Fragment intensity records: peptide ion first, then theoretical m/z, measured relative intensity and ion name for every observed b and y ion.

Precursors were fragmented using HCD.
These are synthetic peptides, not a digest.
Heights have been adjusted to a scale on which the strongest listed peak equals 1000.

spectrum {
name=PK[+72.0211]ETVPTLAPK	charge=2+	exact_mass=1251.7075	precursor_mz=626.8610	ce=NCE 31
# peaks
peak(147.113, 265) = y1
peak(244.166, 1000) = y2
peak(298.176, 438) = b2
peak(315.203, 214) = y3
peak(427.219, 268) = b3
peak(428.287, 15) = y4
peak(469.763, 15) = b8²⁺
peak(505.282, 4) = b9²⁺
peak(528.266, 157) = b4
peak(725.456, 96) = y7
peak(825.435, 87) = b7
peak(826.503, 125) = y8
peak(938.519, 42) = b8
peak(955.546, 321) = y9
peak(1009.556, 51) = b9
peak(1155.662, 85) = y10
}

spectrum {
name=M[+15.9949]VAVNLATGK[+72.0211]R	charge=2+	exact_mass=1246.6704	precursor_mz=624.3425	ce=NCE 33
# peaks
peak(175.119, 211) = y1
peak(247.111, 467) = b2
peak(318.148, 690) = b3
peak(375.235, 18) = y2
peak(417.217, 65) = b4
peak(432.257, 81) = y3
peak(501.291, 24) = y9²⁺
peak(533.304, 198) = y4
peak(604.341, 491) = y5
peak(717.425, 282) = y6
peak(831.468, 928) = y7
peak(930.537, 673) = y8
peak(1001.574, 1000) = y9
peak(1100.642, 64) = y10
}

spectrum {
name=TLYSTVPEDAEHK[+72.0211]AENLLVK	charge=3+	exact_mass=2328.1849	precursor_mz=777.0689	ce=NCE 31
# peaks
peak(147.113, 412) = y1
peak(215.139, 1000) = b2
peak(246.181, 298) = y2
peak(359.265, 25) = y3
peak(378.202, 68) = b3
peak(586.392, 40) = y5
peak(626.848, 82) = y10²⁺
peak(665.350, 43) = b6
peak(719.880, 157) = y12²⁺
peak(762.403, 51) = b7
peak(786.472, 257) = y7
peak(832.928, 986) = y14²⁺
peak(932.986, 247) = y16²⁺
peak(976.502, 248) = y17²⁺
peak(986.588, 204) = y8
peak(1042.513, 13) = b18²⁺
peak(1058.034, 145) = y18²⁺
peak(1123.647, 49) = y9
peak(1252.690, 127) = y10
}

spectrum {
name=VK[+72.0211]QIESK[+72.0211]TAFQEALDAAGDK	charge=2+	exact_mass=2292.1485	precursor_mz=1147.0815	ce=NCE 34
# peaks
peak(147.113, 89) = y1
peak(262.140, 65) = y2
peak(300.192, 1000) = b2
peak(319.161, 284) = y3
peak(390.198, 285) = y4
peak(428.250, 872) = b3
peak(461.235, 408) = y5
peak(541.334, 153) = b4
peak(576.262, 377) = y6
peak(670.377, 84) = b5
peak(689.346, 267) = y7
peak(757.409, 30) = b6
peak(760.384, 363) = y8
peak(889.426, 237) = y9
peak(957.525, 28) = b7
peak(1017.485, 176) = y10
peak(1058.573, 10) = b8
peak(1129.610, 10) = b9
peak(1164.553, 364) = y11
peak(1235.590, 317) = y12
peak(1336.638, 416) = y13
peak(1536.754, 117) = y14
peak(1623.786, 208) = y15
peak(1752.829, 153) = y16
peak(1865.913, 66) = y17
peak(1993.971, 26) = y18
}

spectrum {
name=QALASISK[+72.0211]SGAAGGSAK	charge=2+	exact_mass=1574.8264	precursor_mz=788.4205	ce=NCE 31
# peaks
peak(147.113, 734) = y1
peak(200.103, 855) = b2
peak(218.150, 236) = y2
peak(313.187, 760) = b3
peak(362.203, 41) = y4
peak(384.224, 125) = b4
peak(419.225, 593) = y5
peak(453.238, 321) = y10²⁺
peak(471.256, 276) = b5
peak(490.262, 508) = y6
peak(496.754, 146) = y11²⁺
peak(561.299, 61) = y7
peak(584.340, 141) = b6
peak(618.321, 498) = y8
peak(671.372, 15) = b7
peak(705.353, 461) = y9
peak(724.391, 326) = y16²⁺
peak(905.469, 506) = y10
peak(992.501, 1000) = y11
peak(1105.585, 226) = y12
peak(1192.617, 305) = y13
peak(1214.638, 61) = b13
peak(1263.654, 408) = y14
peak(1376.738, 174) = y15
peak(1447.775, 47) = y16
}